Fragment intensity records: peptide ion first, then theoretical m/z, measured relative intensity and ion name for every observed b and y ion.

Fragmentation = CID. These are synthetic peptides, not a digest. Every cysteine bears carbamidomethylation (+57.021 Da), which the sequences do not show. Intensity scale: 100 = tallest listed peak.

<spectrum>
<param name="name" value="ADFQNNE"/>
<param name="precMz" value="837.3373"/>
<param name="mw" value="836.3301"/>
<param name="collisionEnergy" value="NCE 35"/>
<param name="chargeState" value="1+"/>
<mz_array>690.2842 576.2413 651.2733 462.1983 376.1463 504.2049 334.1397</mz_array>
<intensity_array>100 72 34 23 15 14 6</intensity_array>
<ion>"b6" "b5" "y5" "b4" "y3" "y4" "b3"</ion>
</spectrum>

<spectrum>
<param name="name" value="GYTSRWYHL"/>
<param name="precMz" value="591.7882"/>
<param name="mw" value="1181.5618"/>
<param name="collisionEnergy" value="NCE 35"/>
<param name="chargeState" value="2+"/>
<mz_array>526.2408 914.4155 269.1608 481.7458 565.2729 751.3522 962.4843 432.2242 861.4366 322.1397 431.2219 457.7114 563.2775 618.3035 1051.4745 221.0921</mz_array>
<intensity_array>100 36 12 11 8 7 6 4 4 2 2 2 2 2 2 1</intensity_array>
<ion>"b8^2+" "b7" "y2" "y7^2+" "b5" "b6" "y7" "y3" "y6" "b3" "y6^2+" "b7^2+" "y8^2+" "y4" "b8" "b2"</ion>
</spectrum>

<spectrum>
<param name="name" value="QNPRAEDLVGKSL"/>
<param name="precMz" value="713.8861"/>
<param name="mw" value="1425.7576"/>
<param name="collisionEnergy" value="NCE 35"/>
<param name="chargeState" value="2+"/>
<mz_array>1023.5218 648.3387 696.3423 811.3693 616.4028 1080.5432 604.8228 404.2504 924.4534 503.3188 1184.6633 512.2645 592.8353 731.4298 540.7753 347.2289 462.7303 243.1088 567.2997 649.8568 1208.6382 931.5095 219.1339 466.2584 496.2627 430.7398</mz_array>
<intensity_array>100 73 69 48 43 41 33 23 22 12 11 10 10 7 6 5 5 4 4 4 4 3 2 2 2 1</intensity_array>
<ion>"b9" "b12^2+" "b6" "b7" "y6" "b10" "b11^2+" "y4" "b8" "y5" "y11" "b9^2+" "y11^2+" "y7" "b10^2+" "y3" "b8^2+" "b2" "b5" "y12^2+" "b11" "y9" "y2" "y9^2+" "b4" "y8^2+"</ion>
</spectrum>

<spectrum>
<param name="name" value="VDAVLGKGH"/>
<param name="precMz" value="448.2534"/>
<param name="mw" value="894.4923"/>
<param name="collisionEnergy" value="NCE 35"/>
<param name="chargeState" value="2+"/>
<mz_array>511.2987 398.2146 341.1932 286.1397 610.3671 215.1026 681.4042 385.2082 498.2922 213.0982 256.1530 740.4301 796.4312 156.0768 305.6872 683.4086 555.3137</mz_array>
<intensity_array>100 98 68 45 23 22 22 19 12 9 5 5 5 4 4 2 1</intensity_array>
<ion>"y5" "y4" "y3" "b3" "y6" "b2" "y7" "b4" "b5" "y2" "y5^2+" "b8" "y8" "y1" "y6^2+" "b7" "b6"</ion>
</spectrum>